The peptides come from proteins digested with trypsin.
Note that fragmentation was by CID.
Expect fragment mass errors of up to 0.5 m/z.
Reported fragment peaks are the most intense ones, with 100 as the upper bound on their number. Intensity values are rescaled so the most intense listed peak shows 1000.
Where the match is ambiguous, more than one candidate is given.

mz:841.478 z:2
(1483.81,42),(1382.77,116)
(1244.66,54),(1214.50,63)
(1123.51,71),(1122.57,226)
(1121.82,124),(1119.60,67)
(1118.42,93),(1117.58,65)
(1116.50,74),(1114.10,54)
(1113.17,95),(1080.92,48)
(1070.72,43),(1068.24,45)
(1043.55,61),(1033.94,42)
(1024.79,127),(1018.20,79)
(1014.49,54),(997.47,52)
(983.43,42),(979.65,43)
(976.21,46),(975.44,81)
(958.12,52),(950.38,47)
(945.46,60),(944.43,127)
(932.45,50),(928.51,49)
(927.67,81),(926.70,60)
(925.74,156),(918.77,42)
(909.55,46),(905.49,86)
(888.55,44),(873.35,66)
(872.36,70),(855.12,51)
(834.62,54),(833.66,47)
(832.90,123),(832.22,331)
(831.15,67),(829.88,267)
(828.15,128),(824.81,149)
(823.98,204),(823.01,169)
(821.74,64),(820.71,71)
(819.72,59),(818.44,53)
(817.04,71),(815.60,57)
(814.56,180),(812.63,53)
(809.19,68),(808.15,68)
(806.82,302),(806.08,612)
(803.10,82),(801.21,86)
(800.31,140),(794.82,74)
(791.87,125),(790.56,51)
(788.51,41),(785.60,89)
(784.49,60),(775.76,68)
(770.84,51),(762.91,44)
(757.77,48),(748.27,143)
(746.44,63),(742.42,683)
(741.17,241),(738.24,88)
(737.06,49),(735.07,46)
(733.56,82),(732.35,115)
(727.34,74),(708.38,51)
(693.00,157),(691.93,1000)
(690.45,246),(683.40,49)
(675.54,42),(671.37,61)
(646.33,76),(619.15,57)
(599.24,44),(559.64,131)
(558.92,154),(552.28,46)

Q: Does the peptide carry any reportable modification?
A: No, nothing to report.

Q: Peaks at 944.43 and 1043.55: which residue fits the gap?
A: Spacing 99.12 -> valine (V), residue mass 99.07.

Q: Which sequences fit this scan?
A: VVTPAGNVLVDDLTLR
Match confidence: confident
Also possible: nothing close

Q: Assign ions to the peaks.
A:
691.93: y13(2+)
742.42: y14(2+)
832.22: parent-18(2+)
944.43: y8
791.87: y15(2+)
1382.77: y13
732.35: y6
738.24: b8
1043.55: y9
945.46: y8 iso1
1483.81: y14

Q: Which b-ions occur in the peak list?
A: b8.

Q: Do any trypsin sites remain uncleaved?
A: Count: 0.

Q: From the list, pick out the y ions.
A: y6, y8, y9, y13, y14 and y15.